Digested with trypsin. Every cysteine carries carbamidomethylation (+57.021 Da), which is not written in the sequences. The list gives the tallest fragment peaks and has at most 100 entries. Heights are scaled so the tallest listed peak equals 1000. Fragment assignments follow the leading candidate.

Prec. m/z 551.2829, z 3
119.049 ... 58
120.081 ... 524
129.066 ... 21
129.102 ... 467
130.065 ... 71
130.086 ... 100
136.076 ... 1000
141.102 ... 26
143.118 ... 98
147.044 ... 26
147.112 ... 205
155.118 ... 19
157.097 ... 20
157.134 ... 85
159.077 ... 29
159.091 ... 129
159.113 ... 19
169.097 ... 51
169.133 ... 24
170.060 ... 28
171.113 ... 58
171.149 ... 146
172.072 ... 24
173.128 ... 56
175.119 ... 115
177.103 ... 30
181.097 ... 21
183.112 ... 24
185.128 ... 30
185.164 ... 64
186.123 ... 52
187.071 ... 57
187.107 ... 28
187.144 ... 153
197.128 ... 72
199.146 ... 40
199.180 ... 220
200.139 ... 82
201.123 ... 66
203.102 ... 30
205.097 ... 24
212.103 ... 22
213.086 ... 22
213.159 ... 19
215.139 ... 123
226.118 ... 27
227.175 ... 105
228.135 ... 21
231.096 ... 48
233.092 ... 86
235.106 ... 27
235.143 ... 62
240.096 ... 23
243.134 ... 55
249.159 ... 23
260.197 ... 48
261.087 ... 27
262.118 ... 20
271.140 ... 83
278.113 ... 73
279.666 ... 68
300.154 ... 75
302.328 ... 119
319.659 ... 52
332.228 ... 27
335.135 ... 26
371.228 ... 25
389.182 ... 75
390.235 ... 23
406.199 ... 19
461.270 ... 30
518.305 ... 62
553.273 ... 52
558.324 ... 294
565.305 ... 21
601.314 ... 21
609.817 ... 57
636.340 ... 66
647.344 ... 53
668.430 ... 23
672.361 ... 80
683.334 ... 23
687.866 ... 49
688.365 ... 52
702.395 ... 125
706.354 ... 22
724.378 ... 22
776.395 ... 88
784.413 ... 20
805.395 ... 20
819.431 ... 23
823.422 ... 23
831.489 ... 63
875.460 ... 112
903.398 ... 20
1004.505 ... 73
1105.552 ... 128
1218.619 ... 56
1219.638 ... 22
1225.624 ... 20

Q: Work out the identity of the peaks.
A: 147.11 is y1 +K | 332.23 is y3 +GK | 518.31 is y4 +W | 647.34 is y5 +E | 776.40 is y6 +E | 875.46 is y7 +V | 1004.51 is y8 +E | 1105.55 is y9 +T | 553.27 is y9(2+) | 1218.62 is y10 +I | 609.82 is y10(2+) | 687.87 is y12(2+) +GV | 278.11 is b2 +YN | 335.14 is b3 +G | 129.10 is y1-H2O | 130.09 is y1-NH3 | 601.31 is y10-NH3(2+) | 261.09 is b2-NH3 | 271.14 is int(NGV) | 371.23 is int(GVIT) | 136.08 is immonium Y | 159.09 is immonium W | 688.37 is y12(2+) iso1

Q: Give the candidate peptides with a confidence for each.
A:
1. YNGVITEVEEWGKK, confident